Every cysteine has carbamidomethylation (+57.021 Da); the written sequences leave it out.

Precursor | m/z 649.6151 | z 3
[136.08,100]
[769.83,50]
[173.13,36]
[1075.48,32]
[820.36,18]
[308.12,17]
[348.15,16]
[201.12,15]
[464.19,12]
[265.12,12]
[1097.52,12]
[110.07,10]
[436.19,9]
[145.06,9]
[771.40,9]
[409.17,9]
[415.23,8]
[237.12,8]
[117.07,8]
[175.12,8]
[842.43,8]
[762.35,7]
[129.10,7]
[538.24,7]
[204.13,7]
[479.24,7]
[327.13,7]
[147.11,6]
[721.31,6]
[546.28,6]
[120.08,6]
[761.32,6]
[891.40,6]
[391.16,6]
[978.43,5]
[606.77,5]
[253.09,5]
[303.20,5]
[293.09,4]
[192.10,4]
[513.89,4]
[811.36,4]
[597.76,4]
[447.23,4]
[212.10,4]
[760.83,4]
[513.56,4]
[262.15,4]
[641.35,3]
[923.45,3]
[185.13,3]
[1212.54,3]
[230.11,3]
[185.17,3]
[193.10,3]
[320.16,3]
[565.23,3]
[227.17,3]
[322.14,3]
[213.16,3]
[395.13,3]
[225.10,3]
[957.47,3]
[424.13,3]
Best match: SGYTPNDHPSESEWNAR (secure)
Calculated monoisotopic mass: 1945.8191 Da
Precursor mass error: +2.3 ppm
Backbone bonds with an ion: 11 of 16
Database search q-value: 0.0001
Neutral mass: 1945.823 Da
Assigned peaks: {"175.12": "y1+", "546.28": "y4+", "762.35": "y6+", "891.40": "y7+", "978.43": "y8+", "1075.48": "y9+", "538.24": "y9++", "1212.54": "y10+", "606.77": "y10++", "721.31": "y12++", "769.83": "y13++", "820.36": "y14++", "145.06": "b2+", "308.12": "b3+", "409.17": "b4+", "597.76": "y10-H2O++", "760.83": "y13-H2O++", "761.32": "y13-NH3++", "811.36": "y14-H2O++", "391.16": "b4-H2O+", "117.07": "a2+", "212.10": "PN internal", "225.10": "DH-CO internal", "237.12": "YT-CO internal", "253.09": "DH internal", "265.12": "YT internal", "322.14": "GYT internal", "327.13": "PND internal", "464.19": "PNDH internal", "110.07": "Imm-H", "136.08": "Imm-Y"}

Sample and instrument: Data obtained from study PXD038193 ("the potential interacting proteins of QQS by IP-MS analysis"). This sample is of Arabidopsis thaliana origin. Recorded for this sample: material: anthers; time: flower stage 12-15; genotype: QQS overexpression (35S:QQS-GFP); extract: anti-GFP immunoprecipitation. Cleavage enzyme: trypsin. The mass spectrometer used was LTQ, with HCD as the fragmentation method.